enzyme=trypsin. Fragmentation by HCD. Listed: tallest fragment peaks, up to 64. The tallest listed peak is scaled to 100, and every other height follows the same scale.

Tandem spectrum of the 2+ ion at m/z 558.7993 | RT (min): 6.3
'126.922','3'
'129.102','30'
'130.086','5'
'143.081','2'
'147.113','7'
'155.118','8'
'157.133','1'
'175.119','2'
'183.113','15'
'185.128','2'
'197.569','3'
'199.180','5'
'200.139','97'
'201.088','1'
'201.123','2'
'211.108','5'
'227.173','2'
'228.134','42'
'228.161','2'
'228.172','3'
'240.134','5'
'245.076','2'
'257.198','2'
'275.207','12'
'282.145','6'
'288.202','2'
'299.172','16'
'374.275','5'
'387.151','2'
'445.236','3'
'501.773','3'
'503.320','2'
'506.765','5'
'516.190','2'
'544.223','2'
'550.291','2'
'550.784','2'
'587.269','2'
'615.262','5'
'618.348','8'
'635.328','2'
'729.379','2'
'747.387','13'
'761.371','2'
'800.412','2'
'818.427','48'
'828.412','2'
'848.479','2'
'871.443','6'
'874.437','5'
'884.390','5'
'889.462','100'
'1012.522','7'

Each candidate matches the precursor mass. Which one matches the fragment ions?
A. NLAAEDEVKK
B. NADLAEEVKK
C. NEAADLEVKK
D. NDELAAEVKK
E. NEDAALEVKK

It is A, NLAAEDEVKK. The matched b and y ions number 12 for A, 5 for B, 5 for C, 5 for D and 5 for E.

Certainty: 99%
Fragment assignments:
m/z 889.462: y8
m/z 200.139: a2
m/z 818.427: y7
m/z 228.134: b2
m/z 129.102: y1-H2O
m/z 299.172: b3
m/z 747.387: y6
m/z 275.207: y2
m/z 618.348: y5
m/z 147.113: y1
m/z 282.145: b3-NH3
m/z 871.443: y8-H2O
m/z 374.275: y3
m/z 130.086: y1-NH3
m/z 211.108: b2-NH3
m/z 228.172: int(VK)
m/z 501.773: y9 2+
m/z 445.236: y8 2+
m/z 257.198: y2-H2O
m/z 550.291: precursor-NH3 2+
m/z 503.320: y4
m/z 729.379: y6-H2O
m/z 387.151: int(AAED)
m/z 800.412: y7-H2O
m/z 185.128: int(LA)
m/z 245.076: int(ED)
m/z 143.081: int(AA)
m/z 201.088: int(AE)
m/z 157.133: int(LA-CO)